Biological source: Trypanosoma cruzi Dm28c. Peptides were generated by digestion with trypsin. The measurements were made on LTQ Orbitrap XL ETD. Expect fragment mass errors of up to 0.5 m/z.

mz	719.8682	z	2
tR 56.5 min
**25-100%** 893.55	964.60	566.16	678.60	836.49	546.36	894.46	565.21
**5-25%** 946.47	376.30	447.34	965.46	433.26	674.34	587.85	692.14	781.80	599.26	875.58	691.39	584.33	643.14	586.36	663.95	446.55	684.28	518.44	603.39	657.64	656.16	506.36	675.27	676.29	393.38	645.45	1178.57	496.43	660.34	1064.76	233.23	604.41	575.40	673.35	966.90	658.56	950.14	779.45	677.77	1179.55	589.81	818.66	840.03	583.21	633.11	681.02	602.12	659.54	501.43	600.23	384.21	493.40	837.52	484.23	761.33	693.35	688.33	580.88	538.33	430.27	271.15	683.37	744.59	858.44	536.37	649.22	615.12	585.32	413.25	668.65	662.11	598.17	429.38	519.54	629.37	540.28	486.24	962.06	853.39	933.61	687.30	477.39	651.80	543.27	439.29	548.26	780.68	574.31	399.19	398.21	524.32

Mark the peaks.
393.38 (y3 +AFR); 506.36 (y4 +I); 678.60 (y6 +GD); 779.45 (y7 +T); 836.49 (y8 +G); 893.55 (y9 +G); 964.60 (y10 +A); 1178.57 (y12 +DV); 376.30 (b3 +FLD); 546.36 (b5 +VA); 603.39 (b6 +G); 660.34 (b7 +G); 933.61 (b10 +TGD); 875.58 (y9-H2O); 233.23 (a2); 518.44 (a5); 575.40 (a6); 447.34 (a4 or y9++); 837.52 (y8 13C); 894.46 (y9 13C); 965.46 (y10 13C); 1179.55 (y12 13C)

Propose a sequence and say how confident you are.
#1 FLDVAGGTGDIAFR (almost certain)

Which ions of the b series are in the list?
b3, b5, b6, b7 and b10.

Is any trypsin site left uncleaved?
Missed cleavages: none.

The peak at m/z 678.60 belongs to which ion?
You are looking at y6 at m/z 678.60, which corresponds to the last 6 residues (GDIAFR), charge 1+.